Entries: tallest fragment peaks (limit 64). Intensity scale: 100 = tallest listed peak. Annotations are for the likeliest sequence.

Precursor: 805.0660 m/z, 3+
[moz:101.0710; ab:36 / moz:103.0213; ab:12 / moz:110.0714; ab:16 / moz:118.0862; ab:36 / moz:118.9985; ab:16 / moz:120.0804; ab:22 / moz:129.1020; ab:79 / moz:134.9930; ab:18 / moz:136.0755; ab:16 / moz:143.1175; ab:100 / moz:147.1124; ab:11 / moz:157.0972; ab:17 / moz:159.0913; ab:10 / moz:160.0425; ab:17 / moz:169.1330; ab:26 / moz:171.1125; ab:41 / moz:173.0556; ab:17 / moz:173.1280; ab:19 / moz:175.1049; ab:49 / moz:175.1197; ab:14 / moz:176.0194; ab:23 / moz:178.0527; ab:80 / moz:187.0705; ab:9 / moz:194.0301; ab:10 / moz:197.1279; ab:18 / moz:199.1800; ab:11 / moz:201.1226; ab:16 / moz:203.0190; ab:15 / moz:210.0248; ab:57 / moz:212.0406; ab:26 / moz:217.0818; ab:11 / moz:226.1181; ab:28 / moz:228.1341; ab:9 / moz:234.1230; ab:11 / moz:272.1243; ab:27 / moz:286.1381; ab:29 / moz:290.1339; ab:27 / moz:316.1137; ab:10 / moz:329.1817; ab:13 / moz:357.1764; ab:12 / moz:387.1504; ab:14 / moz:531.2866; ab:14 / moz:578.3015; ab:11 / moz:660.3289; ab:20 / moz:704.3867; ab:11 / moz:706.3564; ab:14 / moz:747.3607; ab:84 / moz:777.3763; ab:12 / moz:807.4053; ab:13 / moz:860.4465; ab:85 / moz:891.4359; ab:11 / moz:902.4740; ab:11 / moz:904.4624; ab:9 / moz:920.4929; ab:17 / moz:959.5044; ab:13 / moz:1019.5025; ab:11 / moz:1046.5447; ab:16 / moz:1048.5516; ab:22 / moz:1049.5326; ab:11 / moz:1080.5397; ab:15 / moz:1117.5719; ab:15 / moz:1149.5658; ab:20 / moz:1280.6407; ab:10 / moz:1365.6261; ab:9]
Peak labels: 175.1197 = y1 | 531.2866 = y4 | 660.3289 = y5 | 747.3607 = y6 | 860.4465 = y7 | 959.5044 = y8 | 1046.5447 = y9 | 1149.5658 = y10 | 1365.6261 = y12 | 578.3015 = b5 | 706.3564 = b6 | 807.4053 = b7 | 920.4929 = b8 | 1048.5516 = b9 | 777.3763 = b14^2+ | 902.4740 = b8-H2O | 1117.5719 = b10-H2O | 329.1817 = int VQT | 357.1764 = int ENL | 101.0710 = imm. Q | 110.0714 = imm. H
Leading candidate: VNQHVQTLQSECSVLSENLER (confidence 99%)
Modified residues: none | Formula: C99H165N31O37S | Calculated monoisotopic mass: 2412.1703 Da | Mass error: +2.4 ppm | Intensity explained: 31% | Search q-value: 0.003 | Protein: Testis-specific serine kinase substrate (Tsks, O54887) | Species: Mus musculus | Precursor neutral mass: 2412.176 Da | Order not fixed by the main ion series: V1-V5, S10-E11, N18-E20

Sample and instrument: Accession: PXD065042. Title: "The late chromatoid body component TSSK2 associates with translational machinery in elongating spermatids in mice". This sample is of Mus musculus origin. Experimental condition: strain: C57BL/6; material: testis lysate; treatment: anti-TSSK2 immunoprecipitation; extract: co-immunoprecipitation on Protein G beads. Digestion enzyme: trypsin. The measurements used Q Exactive HF as the mass spectrometer and HCD for fragmentation.